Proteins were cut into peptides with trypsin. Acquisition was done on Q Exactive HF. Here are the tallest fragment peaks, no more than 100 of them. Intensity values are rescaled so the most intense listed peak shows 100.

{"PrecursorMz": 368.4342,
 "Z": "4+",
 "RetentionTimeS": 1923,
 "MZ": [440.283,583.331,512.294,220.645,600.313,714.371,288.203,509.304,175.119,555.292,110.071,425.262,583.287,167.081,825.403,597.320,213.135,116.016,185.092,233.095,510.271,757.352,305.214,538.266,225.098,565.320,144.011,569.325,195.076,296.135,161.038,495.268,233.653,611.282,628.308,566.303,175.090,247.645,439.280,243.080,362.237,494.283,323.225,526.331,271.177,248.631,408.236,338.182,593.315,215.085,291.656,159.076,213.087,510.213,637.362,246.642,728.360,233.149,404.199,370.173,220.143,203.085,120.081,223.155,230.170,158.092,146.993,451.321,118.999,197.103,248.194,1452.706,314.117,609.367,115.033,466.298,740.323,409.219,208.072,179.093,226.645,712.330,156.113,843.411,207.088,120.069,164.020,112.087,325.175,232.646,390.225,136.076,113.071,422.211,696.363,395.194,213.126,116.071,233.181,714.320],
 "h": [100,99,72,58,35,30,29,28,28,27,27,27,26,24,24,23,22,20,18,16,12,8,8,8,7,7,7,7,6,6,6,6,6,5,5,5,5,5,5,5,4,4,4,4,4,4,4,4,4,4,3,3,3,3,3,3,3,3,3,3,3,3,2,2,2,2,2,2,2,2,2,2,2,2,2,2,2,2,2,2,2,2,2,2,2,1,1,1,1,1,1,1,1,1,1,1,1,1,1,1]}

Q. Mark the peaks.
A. y1 (175.119), y2 (288.203), y3 (425.262), y3++ (213.135), y4 (512.294), y5 (583.331), y6 (714.371), y7 (843.411), y7++ (422.211), b2 (628.308), b3 (757.352), y1-NH3 (158.092), y2-NH3 (271.177), y3-NH3 (408.236), y4-H2O (494.283), y4-NH3 (495.268), y4-H2O++ (247.645), y5-H2O (565.320), y5-NH3 (566.303), y6-H2O (696.363), y7-H2O (825.403), a2 (600.313), int. AS (159.076), int. MA-CO (175.090), int. SH-CO (197.103), int. MA (203.085), int. SH-H2O (207.088), int. SH (225.098), int. ASH (296.135), int. SHL (338.182), int. ASHL (409.219), H immonium (110.071), R-NH3 immonium (112.087), Y immonium (136.076), tag ion (305.214)

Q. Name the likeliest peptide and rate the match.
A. [+304.2071]-C[+57.0215]YEMASHLR - 99%